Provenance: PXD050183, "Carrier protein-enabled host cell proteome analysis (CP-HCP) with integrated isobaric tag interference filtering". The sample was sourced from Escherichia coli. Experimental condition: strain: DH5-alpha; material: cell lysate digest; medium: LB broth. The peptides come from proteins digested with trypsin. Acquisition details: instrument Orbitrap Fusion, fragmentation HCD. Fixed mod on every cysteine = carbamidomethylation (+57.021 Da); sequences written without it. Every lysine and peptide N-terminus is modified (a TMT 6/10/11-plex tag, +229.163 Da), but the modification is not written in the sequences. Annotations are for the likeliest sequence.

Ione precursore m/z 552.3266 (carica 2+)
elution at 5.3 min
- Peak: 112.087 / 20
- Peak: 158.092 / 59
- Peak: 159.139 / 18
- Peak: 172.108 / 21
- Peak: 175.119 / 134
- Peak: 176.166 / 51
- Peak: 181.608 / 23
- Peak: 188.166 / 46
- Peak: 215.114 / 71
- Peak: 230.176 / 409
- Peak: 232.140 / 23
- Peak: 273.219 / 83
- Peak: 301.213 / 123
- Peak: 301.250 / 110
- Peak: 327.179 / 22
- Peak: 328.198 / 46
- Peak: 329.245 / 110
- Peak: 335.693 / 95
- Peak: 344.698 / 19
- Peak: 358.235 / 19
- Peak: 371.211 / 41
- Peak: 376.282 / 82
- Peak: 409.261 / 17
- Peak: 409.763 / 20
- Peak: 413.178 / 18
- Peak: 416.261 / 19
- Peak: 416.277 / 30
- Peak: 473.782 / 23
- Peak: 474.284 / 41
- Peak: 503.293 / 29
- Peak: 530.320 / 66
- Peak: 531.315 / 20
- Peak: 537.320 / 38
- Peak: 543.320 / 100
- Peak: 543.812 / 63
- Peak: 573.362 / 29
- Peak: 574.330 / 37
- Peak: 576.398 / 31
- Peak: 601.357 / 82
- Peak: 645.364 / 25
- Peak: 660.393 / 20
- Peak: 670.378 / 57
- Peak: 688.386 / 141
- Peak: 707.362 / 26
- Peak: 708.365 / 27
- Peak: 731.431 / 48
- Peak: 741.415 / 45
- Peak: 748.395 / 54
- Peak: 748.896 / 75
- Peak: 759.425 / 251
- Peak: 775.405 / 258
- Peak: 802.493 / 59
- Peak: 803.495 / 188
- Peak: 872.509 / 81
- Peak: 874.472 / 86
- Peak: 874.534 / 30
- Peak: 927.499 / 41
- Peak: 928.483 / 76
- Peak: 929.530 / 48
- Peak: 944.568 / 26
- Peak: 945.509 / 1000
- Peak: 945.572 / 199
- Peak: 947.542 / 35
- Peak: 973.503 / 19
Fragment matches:
175.119  y1
232.140  y2
416.261  y4
503.293  y5
574.330  y6
775.405  y8
329.245  b1
416.277  b2
530.320  b3
601.357  b4
688.386  b5
759.425  b6
872.509  b7
929.530  b8
158.092  y1-NH3
215.114  y2-NH3
328.198  y3-NH3
670.378  b5-H2O
741.415  b6-H2O
573.362  a4
660.393  a5
731.431  a6
543.320  precursor-H2O++
543.812  precursor-NH3++
112.087  imm R-NH3
Possible peptides:
1. VSNASALGR | 0.99
Molecular formula: C43[13C]4H83N14[15N]O15
Error: +8.0 ppm
Share of listed intensity explained: 36%
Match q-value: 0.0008
Residues whose order the peaks leave open: none